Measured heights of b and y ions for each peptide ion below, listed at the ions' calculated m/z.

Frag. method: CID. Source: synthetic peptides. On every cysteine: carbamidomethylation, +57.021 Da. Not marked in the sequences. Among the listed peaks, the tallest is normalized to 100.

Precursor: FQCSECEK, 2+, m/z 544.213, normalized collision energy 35
276.134 33 b2
276.155 33 y2
283.118 1 y4++
406.649 1 y6++
436.165 18 b3
436.186 18 y3
470.679 9 y7++
523.197 2 b4
565.229 3 y4
652.240 24 b5
652.261 24 y5
812.270 100 b6
812.291 100 y6
940.350 1 y7
941.313 4 b7

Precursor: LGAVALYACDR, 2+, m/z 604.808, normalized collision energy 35
171.113 1 b2
175.119 1 y1
242.150 14 b3
290.146 3 y2
341.218 11 b4
399.184 1 y6++
412.255 25 b5
434.703 1 y7++
450.177 25 y3
484.237 2 y8++
519.755 3 y9++
521.214 52 y4
525.340 40 b6
548.266 1 y10++
684.277 100 y5
688.403 26 b7
759.440 12 b8
797.361 58 y6
868.398 71 y7
919.471 3 b9
967.467 8 y8
1034.498 2 b10
1038.504 2 y9
1095.525 2 y10

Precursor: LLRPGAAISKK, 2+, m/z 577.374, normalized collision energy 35
227.175 3 b2
269.179 1 b5++
273.684 1 y5++
275.208 4 y2
309.203 1 y6++
340.216 2 b7++
362.240 12 y3
383.277 22 b3
386.240 1 y8++
396.758 3 b8++
440.274 6 b9++
464.290 4 y9++
475.324 3 y4
480.329 2 b4
504.322 8 b10++
520.832 2 y10++
537.351 3 b5
546.361 8 y5
608.388 7 b6
617.398 1 y6
674.420 1 y7
679.425 19 b7
771.472 25 y8
792.509 79 b8
879.541 64 b9
927.573 2 y9
1007.636 100 b10
1040.657 1 y10

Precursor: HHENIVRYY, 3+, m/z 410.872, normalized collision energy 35
138.066 1 b2++
182.081 7 y1
202.587 2 b3++
251.126 6 y3++
259.609 39 b4++
275.125 14 b2
300.661 9 y4++
316.151 33 b5++
345.145 8 y2
357.203 13 y5++
365.685 6 b6++
404.168 3 b3
443.736 10 b7++
478.745 2 y7++
501.246 54 y3
518.211 48 b4
525.267 11 b8++
547.275 1 y8++
600.314 100 y4
631.295 16 b5
713.398 9 y5
730.363 1 b6
827.441 1 y6
956.484 1 y7

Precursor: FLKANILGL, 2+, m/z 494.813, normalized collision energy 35
189.123 39 y2
261.160 12 b2
302.207 18 y3
344.213 4 b6++
364.737 1 y7++
389.255 4 b3
400.755 22 b7++
415.292 27 y4
429.266 45 b8++
460.292 4 b4
529.334 3 y5
574.335 5 b5
600.372 5 y6
687.419 46 b6
728.466 44 y7
800.503 100 b7
841.551 2 y8
857.524 26 b8

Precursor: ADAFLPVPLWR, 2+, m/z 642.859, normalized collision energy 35
187.071 1 b2
258.108 2 b3
361.198 1 y2
384.232 1 y6++
405.177 5 b4
440.774 1 y7++
474.282 1 y3
514.308 1 y8++
518.261 52 b5
571.335 12 y4
607.340 1 y10++
615.314 2 b6
670.404 1 y5
714.382 9 b7
767.456 100 y6
811.435 1 b8
880.540 13 y7
924.519 1 b9
1027.609 2 y8
1098.646 1 y9
1110.598 1 b10

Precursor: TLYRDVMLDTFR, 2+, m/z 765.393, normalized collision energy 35
215.139 1 b2
322.187 4 y2
374.703 1 b6++
378.202 2 b3
391.697 1 y6++
423.235 69 y3
440.223 1 b7++
441.231 1 y7++
496.765 1 b8++
498.745 1 y8++
534.303 7 b4
538.262 7 y4
554.279 1 b9++
576.795 3 y9++
604.803 2 b10++
649.330 21 b5
651.346 10 y5
658.327 6 y10++
678.337 4 b11++
714.869 7 y11++
748.399 18 b6
782.387 12 y6
879.439 9 b7
881.455 21 y7
992.523 12 b8
996.482 19 y8
1107.550 100 b9
1152.583 1 y9
1208.598 7 b10
1315.646 1 y10
1355.666 8 b11

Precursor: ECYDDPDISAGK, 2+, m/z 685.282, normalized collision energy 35
204.134 7 y2
275.171 15 y3
290.081 10 b2
295.661 1 y6++
344.187 11 y7++
362.203 100 y4
453.144 3 b3
459.214 2 y9++
475.287 33 y5
540.746 26 y10++
568.171 3 b4
590.314 8 y6
620.761 6 y11++
687.367 1 y7
780.250 1 b6
802.394 69 y8
895.277 3 b7
917.421 63 y9
1008.362 11 b8
1080.484 50 y10
1095.394 3 b9
1166.431 3 b10
1223.452 1 b11
1240.515 1 y11

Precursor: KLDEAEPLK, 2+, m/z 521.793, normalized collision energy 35
147.113 1 y1
242.186 8 b2
260.197 4 y2
343.671 1 b6++
343.690 1 y6++
357.213 66 b3
357.250 66 y3
392.198 2 b7++
448.740 1 b8++
486.256 12 b4
486.292 12 y4
557.293 22 b5
557.329 22 y5
686.336 85 b6
686.372 85 y6
783.388 3 b7
801.399 88 y7
896.472 43 b8
914.483 100 y8

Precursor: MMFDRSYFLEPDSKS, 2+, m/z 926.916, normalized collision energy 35
263.088 1 b2
321.177 6 y3
388.195 1 y7++
410.157 6 b3
436.204 1 y4
466.194 1 b7++
525.184 1 b4
533.257 26 y5
543.261 1 y9++
596.270 1 b9++
660.791 1 b10++
662.299 4 y6
664.828 6 y11++
681.285 2 b5
709.318 1 b11++
722.341 1 y12++
768.317 3 b6
775.383 4 y7
795.875 2 y13++
810.347 1 b13++
861.396 1 y14++
874.395 3 b14++
931.380 1 b7
1078.448 13 b8
1085.515 1 y9
1172.547 2 y10
1191.533 31 b9
1320.575 100 b10
1328.648 4 y11
1417.628 1 b11
1443.675 1 y12
1532.655 21 b12
1590.743 1 y13
1619.687 5 b13
1721.784 1 y14
1747.782 1 b14

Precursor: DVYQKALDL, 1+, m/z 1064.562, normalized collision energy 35
360.213 1 y3
378.166 5 b3
431.250 1 y4
506.225 11 b4
559.345 12 y5
634.320 12 b5
687.404 25 y6
705.357 45 b6
818.441 69 b7
850.467 11 y7
933.468 100 b8
949.535 9 y8

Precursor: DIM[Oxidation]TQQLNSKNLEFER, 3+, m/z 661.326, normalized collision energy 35
226.119 1 y3++
229.118 5 b2
304.162 2 y2
347.182 1 y5++
376.154 9 b3
404.203 1 y6++
451.230 8 y3
468.251 5 y7++
477.201 5 b4
511.767 12 y8++
568.788 14 y9++
580.273 21 y4
588.290 6 b10++
605.260 8 b5
625.330 17 y10++
645.311 12 b11++
689.360 16 y11++
693.357 13 y5
701.853 17 b12++
733.319 3 b6
753.389 15 y12++
766.375 7 b13++
803.913 61 y13++
807.400 6 y6
839.909 4 b14++
846.403 7 b7
877.431 100 y14++
904.430 1 b15++
933.973 2 y15++
935.495 1 y7
960.445 3 b8
1022.527 2 y8
1047.478 2 b9
1136.569 1 y9
1175.573 1 b10
1249.654 1 y10
1289.615 1 b11

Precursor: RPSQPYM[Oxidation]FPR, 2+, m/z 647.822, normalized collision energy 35
254.161 31 b2
272.172 31 y2
283.656 4 b5++
341.193 19 b3
365.173 4 y5++
365.188 4 b6++
419.240 26 y3
469.252 47 b4
512.239 14 b8++
521.245 22 y8++
566.276 32 y4
566.305 32 b5
569.771 43 y9++
729.339 29 y5
729.368 29 b6
826.392 40 y6
876.403 44 b7
954.450 15 y7
1023.472 70 b8
1041.482 22 y8
1120.524 36 b9
1138.535 100 y9